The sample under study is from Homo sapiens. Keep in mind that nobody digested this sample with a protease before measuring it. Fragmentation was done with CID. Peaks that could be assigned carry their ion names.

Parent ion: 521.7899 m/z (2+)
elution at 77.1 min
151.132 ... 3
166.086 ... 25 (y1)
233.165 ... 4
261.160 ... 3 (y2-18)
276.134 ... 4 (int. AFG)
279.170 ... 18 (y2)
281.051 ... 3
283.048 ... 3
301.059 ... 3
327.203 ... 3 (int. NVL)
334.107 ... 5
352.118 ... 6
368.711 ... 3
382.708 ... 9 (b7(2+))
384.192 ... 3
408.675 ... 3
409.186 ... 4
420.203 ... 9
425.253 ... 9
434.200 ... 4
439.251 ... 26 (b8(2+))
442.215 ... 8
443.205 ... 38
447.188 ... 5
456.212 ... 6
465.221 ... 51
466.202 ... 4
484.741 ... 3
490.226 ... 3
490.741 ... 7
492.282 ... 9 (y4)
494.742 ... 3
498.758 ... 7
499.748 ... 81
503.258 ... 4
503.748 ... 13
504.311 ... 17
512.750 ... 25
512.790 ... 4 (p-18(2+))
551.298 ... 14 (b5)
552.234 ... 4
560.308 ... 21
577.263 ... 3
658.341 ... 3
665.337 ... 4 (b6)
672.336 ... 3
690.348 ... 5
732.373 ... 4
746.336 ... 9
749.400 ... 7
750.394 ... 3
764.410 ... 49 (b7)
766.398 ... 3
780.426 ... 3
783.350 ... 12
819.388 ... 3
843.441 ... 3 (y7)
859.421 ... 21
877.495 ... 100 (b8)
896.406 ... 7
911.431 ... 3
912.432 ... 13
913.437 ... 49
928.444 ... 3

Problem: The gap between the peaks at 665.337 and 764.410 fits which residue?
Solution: The separation is 99.073, consistent with valine (V) at residue mass 99.068.

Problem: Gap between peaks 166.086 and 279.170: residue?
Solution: With a residue mass of 113.084, leucine or isoleucine (L/I) matches the gap of 113.084.

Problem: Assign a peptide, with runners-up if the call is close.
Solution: {"KAFGFNVLF": 0.99}

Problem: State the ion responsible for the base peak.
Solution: m/z 877.495 = b8; the first 8 residues (KAFGFNVL), charge 1+.

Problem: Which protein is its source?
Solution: C-terminal-binding protein 1 (CTBP1, Q13363), residues 194 to 202.